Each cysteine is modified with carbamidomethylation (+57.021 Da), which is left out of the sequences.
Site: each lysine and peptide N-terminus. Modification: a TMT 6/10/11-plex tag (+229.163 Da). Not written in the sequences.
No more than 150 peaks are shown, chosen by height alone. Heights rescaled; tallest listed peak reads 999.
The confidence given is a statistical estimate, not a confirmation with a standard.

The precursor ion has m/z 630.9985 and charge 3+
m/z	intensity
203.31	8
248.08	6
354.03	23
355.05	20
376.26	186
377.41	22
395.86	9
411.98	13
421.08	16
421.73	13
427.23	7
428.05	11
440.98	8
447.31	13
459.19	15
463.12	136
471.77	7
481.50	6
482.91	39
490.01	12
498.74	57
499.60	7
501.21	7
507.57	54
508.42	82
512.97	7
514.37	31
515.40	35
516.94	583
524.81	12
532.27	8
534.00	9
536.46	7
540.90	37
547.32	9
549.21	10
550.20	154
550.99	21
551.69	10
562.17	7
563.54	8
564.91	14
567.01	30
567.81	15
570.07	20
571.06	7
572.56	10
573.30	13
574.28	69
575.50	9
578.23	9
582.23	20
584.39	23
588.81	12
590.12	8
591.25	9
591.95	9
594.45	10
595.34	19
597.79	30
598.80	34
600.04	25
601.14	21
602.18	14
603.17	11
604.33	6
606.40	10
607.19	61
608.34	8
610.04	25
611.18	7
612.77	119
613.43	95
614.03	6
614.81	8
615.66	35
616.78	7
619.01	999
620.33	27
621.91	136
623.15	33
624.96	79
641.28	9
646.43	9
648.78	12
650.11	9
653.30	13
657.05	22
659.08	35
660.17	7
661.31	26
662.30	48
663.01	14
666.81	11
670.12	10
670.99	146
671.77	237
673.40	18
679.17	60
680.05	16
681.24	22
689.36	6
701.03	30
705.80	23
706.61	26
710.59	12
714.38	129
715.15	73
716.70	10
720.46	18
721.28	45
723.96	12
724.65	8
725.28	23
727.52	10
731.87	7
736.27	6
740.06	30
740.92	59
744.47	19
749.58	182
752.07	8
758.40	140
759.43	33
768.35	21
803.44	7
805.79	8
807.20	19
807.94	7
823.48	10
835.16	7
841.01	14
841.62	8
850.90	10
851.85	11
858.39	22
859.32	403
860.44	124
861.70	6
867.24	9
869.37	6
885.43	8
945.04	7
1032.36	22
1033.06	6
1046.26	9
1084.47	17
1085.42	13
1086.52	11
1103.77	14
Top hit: QTDPSTPQQESSK
P(correct): 0.99
Modifications: only the fixed ones
Formula: C73[13C]8H133N19[15N]2O30
Matched intensity: 38%
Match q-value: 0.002
Stretches of unproven order: Q1-D3, P4-T6, P7-Q9
Peak identities: 376.26 -> y1 | 377.41 -> y1 isotope | 463.12 -> y2 | 516.94 -> y7 2+ | 550.20 -> y3 | 574.28 -> b3 | 661.31 -> y4-H2O | 671.77 -> b10 2+ | 679.17 -> y4 | 680.05 -> y4 isotope | 749.58 -> b12-H2O 2+ | 758.40 -> b12 2+ or b5 | 859.32 -> b6 | 860.44 -> b6 isotope | 1032.36 -> y7

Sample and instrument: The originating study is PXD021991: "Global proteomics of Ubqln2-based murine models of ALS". The study covers Homo sapiens and Mus musculus. The sample: material: hippocampus; tmt channels: Ubqln2 knockout and wild type littermates mixed; method: TMT10-plex SPS-MS3, Orbitrap Fusion; fraction: 7. Cleaved with trypsin. Fragmentation mode: CID. Fragment masses are of low resolution, good to about 0.5 m/z.